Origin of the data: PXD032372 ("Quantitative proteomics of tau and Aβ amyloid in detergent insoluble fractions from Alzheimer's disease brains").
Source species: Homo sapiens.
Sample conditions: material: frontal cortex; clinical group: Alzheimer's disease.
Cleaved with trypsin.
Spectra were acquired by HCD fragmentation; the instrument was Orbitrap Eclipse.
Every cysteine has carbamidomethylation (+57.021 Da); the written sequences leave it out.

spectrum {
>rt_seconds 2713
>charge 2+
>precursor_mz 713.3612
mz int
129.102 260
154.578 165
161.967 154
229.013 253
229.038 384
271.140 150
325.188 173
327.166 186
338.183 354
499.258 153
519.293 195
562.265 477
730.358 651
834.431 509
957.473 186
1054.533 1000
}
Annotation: [(562.265, "y5"), (730.358, "y7 +PA"), (957.473, "y10 +GGL"), (1054.533, "y11 +P"), (271.140, "b4"), (129.102, "y1-H2O"), (325.188, "internal PGGL"), (327.166, "internal ATPG")]
Assignment: GAAATPGGLPAPCASK (90%)
Chemical formula: C60H100N18O20S
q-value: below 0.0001
Source protein: Copine-7 (CPNE7, Q9UBL6)
Location: 8-23
Observed mass: 1424.708 Da